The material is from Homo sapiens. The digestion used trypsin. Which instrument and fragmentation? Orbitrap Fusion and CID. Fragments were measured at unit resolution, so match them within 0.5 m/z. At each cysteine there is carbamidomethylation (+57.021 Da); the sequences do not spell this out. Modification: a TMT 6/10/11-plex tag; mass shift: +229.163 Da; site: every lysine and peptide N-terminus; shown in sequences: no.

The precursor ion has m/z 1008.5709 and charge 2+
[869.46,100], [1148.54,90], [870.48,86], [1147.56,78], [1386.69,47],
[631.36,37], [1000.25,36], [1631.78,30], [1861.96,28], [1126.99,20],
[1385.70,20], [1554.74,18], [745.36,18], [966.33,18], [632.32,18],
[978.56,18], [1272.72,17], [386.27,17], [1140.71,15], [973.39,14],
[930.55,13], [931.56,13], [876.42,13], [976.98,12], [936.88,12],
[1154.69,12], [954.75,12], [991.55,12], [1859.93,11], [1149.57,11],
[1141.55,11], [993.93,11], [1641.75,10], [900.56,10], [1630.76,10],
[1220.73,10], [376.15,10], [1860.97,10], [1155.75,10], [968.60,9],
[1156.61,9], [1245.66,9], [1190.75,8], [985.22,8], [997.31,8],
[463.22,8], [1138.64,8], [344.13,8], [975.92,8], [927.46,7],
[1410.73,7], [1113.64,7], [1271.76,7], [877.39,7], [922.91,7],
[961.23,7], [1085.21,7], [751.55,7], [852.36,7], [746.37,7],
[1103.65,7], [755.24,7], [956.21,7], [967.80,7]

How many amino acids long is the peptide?
Length: 15 residues.

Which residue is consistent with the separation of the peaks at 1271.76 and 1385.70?
The spacing comes out at 113.94. That corresponds to asparagine (N), residue mass 114.04.

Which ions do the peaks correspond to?
376.15 -> y1; 463.22 -> y2; 631.36 -> y4; 745.36 -> y5; 876.42 -> y6; 1147.56 -> y9; 1630.76 -> y14; 386.27 -> b1; 869.46 -> b6; 1140.71 -> b9; 1271.76 -> b10; 1385.70 -> b11; 1245.66 -> y10-17; 852.36 -> b6-17; 632.32 -> y4 iso1; 746.37 -> y5 iso1; 877.39 -> y6 iso1; 1141.55 -> b9 iso1

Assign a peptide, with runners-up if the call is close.
RPISADSAIMNPASK [99%]

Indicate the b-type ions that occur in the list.
b1, b6, b9, b10 and b11.